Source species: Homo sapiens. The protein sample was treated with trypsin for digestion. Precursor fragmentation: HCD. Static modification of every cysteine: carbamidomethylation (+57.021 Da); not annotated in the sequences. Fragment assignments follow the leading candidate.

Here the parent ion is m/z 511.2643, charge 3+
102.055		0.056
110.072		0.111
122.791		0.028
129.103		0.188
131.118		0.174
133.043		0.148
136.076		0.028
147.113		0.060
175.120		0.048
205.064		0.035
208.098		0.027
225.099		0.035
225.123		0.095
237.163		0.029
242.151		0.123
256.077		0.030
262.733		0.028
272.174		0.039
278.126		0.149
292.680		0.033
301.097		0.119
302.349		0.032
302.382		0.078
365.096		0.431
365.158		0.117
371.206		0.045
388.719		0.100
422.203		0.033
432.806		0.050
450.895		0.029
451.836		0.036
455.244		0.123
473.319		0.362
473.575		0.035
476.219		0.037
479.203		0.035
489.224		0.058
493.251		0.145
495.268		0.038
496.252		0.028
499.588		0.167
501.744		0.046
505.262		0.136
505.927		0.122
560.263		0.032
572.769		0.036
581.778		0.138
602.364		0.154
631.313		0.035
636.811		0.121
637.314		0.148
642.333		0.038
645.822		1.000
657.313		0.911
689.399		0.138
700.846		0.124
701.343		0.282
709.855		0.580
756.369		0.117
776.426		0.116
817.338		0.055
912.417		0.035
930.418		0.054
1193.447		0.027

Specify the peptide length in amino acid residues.
The peptide is 13 residues long.

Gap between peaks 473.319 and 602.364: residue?
Between the peaks lies a gap of 129.045, matching glutamate (E), for which the residue mass is 129.043.

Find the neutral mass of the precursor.
That works out to 1530.771 Da: (m/z − 1.00728) × 3.

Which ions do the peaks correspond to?
147.113 (y(1) +K) | 473.319 (y(4) +GIR) | 237.163 (y(4)++) | 602.364 (y(5) +E) | 689.399 (y(6) +S) | 776.426 (y(7) +S) | 388.719 (y(7)++) | 645.822 (y(11)++) | 709.855 (y(12)++ +Q) | 473.575 (y(12)+++) | 242.151 (b(2) +LQ) | 756.369 (b(6)) | 422.203 (b(7)++ +S) | 930.418 (b(8) +S) | 129.103 (y(1)-H2O) | 292.680 (y(5)-H2O++) | 501.744 (y(9)-H2O++) | 636.811 (y(11)-H2O++) | 637.314 (y(11)-NH3++) | 700.846 (y(12)-H2O++) | 701.343 (y(12)-NH3++) | 225.123 (b(2)-NH3) | 495.268 (b(4)-NH3) | 912.417 (b(8)-H2O) | 505.262 (precursor-H2O+++) | 102.055 (imm E)

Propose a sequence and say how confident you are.
  LQNREDSSEGIRK (0.99)